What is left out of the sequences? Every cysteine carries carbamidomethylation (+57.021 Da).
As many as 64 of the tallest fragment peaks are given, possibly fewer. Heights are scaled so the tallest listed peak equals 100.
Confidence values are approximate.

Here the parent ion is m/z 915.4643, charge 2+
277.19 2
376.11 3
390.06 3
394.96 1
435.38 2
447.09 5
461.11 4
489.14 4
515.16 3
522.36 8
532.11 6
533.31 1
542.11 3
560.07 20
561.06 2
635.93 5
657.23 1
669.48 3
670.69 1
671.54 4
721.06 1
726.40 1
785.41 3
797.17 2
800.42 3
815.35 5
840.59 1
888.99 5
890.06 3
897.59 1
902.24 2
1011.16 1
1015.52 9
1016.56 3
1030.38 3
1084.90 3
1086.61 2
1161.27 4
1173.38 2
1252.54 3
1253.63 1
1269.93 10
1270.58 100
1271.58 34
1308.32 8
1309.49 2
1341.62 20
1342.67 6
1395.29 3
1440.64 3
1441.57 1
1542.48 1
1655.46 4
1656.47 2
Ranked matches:
1. IFEVAPSASQMFSFLR, confident, 99%
Modifications: none; Mass error: -2.3 ppm; Explained intensity: 77%; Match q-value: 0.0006; Observed mass: 1828.914 Da; Order not shown by the fragments: I1-F2, S7-A8, S9-Q10, S13-R16
Explained peaks: y4 at 522.36; y5 at 669.48; y6 at 800.42; y8 at 1015.52; y10 at 1173.38; y11 at 1270.58; y11++ at 635.93; y12 at 1341.62; y12++ at 671.54; y13 at 1440.64; y14++ at 785.41; b3 at 390.06; b4 at 489.14; b5 at 560.07; b8 at 815.35; b10 at 1030.38; y11-H2O at 1252.54; b5-H2O at 542.11; a4 at 461.11; a5 at 532.11; b5 13C at 561.06; y8 13C at 1016.56; y11 13C at 1271.58; y12 13C at 1342.67; y13 13C at 1441.57

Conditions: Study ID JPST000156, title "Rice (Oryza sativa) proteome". Sample origin: Oryza sativa. Proteolytic enzyme: trypsin. Data were collected on LTQ Orbitrap. Expect fragment mass errors of up to 0.5 m/z.